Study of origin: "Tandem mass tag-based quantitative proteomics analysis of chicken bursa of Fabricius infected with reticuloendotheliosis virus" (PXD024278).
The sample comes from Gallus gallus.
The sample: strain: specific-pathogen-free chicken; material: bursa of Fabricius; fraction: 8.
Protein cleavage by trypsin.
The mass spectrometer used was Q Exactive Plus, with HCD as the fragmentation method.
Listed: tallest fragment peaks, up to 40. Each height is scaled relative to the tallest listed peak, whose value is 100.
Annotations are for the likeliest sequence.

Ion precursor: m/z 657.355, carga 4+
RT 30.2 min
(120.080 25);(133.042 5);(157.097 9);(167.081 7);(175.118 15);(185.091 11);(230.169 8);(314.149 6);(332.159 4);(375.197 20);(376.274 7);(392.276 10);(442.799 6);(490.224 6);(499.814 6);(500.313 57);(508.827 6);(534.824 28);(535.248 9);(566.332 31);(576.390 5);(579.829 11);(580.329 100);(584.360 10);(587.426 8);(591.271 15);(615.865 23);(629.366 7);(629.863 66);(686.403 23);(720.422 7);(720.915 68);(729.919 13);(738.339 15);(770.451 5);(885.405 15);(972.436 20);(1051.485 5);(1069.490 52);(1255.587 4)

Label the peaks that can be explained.
y1 +R	175.118
y3 +AE	375.197
y4 +D	490.224
y5 +T	591.271
y6 +F	738.339
y7 +F	885.405
y8 +S	972.436
y9 +P	1069.490
y9^2+	535.248
y11 +SV	1255.587
b1 +[TMT6plex]-K[TMT6plex]	587.426
b3^2+ +PV	392.276
b4^2+ +T	442.799
b5^2+ +D	500.313
b6^2+ +C[Carbamidomethyl]	580.329
b7^2+ +V	629.863
b8^2+ +I	686.403
b9^2+ +S	729.919
y9-H2O	1051.485
b9-H2O^2+	720.915
b10-H2O^2+	770.451
int PS-CO	157.097
int PS-H2O	167.081
int PS	185.091
int PSF-H2O	314.149
int PSF	332.159
F immonium	120.080
C(cam) immonium	133.042
cleaved tag	230.169

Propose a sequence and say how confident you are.
  [TMT6plex]-K[TMT6plex]PVTDC[Carbamidomethyl]VISVPSFFTDAER (99%)